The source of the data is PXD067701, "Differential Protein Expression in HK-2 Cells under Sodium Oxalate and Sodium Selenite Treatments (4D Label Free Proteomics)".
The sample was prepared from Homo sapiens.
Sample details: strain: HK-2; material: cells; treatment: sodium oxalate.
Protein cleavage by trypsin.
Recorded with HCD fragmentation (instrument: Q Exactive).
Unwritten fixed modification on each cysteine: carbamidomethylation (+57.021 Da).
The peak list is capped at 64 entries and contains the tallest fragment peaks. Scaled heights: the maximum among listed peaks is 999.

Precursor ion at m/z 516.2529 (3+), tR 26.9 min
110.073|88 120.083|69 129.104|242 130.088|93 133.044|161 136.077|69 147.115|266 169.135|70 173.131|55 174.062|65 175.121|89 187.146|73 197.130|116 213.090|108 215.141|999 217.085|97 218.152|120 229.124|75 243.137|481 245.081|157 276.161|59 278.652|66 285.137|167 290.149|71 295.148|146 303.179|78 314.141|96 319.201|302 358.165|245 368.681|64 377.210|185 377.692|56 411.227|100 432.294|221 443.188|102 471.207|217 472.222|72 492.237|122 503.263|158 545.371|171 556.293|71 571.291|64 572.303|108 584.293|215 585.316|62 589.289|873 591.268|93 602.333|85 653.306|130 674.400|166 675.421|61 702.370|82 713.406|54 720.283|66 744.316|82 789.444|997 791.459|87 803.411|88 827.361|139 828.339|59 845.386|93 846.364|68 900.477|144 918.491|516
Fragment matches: y5 (589.289), y1 (147.115), y1-H2O (129.104), b4 (471.207), b5 (584.293), y3 (377.210), b2 (285.137), imm(C(cam)) (133.044), y5++ (295.148), b7-H2O (827.361), y4 (492.237), internal-PDT (314.141), b7 (845.386), y1-NH3 (130.088), imm(H) (110.073), y7 (803.411), b6 (744.316), y6 (702.370), a5 (556.293), imm(F) (120.083), y5-H2O (571.291), y2 (276.161)
Candidate: FHADICTLPDTEK - 0.99
Modified residues: only the fixed ones
Mass error: +15.2 ppm
Share of listed intensity explained: 34%
Bonds covered: 10 of 12
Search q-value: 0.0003
Protein match: Albumin (ALB, P02769)
Location: 532-544
Species: Bos taurus
Neutral mass: 1545.737 Da